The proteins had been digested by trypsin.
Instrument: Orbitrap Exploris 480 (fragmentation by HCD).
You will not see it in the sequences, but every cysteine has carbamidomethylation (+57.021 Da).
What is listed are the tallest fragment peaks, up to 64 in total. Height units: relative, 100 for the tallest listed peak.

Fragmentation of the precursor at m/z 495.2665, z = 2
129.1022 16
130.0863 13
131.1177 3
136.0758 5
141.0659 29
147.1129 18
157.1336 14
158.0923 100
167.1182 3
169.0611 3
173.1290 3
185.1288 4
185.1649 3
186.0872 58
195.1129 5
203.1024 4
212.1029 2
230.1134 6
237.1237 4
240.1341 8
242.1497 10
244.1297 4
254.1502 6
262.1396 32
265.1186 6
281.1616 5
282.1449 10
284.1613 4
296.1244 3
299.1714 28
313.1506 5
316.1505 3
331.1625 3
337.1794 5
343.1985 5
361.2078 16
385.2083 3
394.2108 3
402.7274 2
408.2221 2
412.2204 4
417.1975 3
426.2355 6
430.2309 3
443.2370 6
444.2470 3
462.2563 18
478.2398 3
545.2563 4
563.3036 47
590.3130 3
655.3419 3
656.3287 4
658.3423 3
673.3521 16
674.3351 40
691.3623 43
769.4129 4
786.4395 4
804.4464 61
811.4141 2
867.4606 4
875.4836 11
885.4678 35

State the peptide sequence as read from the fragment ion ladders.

With a charge of 2+, the precursor at m/z 495.2665 amounts to 988.518 Da as a neutral molecule.

y ions read from the C-terminal end; the starting point is water plus a proton (19.018):
y1 147.1129: +128.0951 = K
y2 262.1396: +115.0267 = D
y3 361.2078: +99.0682 = V
y4 462.2563: +101.0485 = T
y5 563.3036: +101.0473 = T
y6 691.3623: +128.0587 = Q
y7 804.4464: +113.0841 = L/I
y8 875.4836: +71.0372 = A
From the final y ion to the whole peptide (MH+): 114.04 = N

For the b series, read from the N-terminus and start from a proton (1.007):
b2 186.0872: +185.0799 = a mass that would fit A + N, or G + Q
b3 299.1714: +113.0842 = L/I

The matched sequence, NALQTTVDK, has a theoretical mass of 988.519 Da. Caveat: nothing in these steps tells L from I.

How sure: almost certain, 99%
Fragment assignments:
m/z 147.1129: y1
m/z 262.1396: y2
m/z 361.2078: y3
m/z 462.2563: y4
m/z 563.3036: y5
m/z 691.3623: y6
m/z 804.4464: y7
m/z 402.7274: y7 2+
m/z 875.4836: y8
m/z 186.0872: b2
m/z 299.1714: b3
m/z 129.1022: y1-H2O
m/z 130.0863: y1-NH3
m/z 244.1297: y2-H2O
m/z 343.1985: y3-H2O
m/z 444.2470: y4-H2O
m/z 673.3521: y6-H2O
m/z 674.3351: y6-NH3
m/z 337.1794: y6-H2O 2+
m/z 786.4395: y7-H2O
m/z 394.2108: y7-NH3 2+
m/z 169.0611: b2-NH3
m/z 281.1616: b3-H2O
m/z 282.1449: b3-NH3
m/z 158.0923: a2
m/z 157.1336: internal AL-CO
m/z 185.1288: internal AL
m/z 203.1024: internal TT
m/z 212.1029: internal QT-H2O
m/z 230.1134: internal QT
m/z 242.1497: internal LQ
m/z 313.1506: internal QTT-H2O
m/z 316.1505: internal TVD
m/z 331.1625: internal QTT
m/z 417.1975: internal TTVD
m/z 430.2309: internal QTTV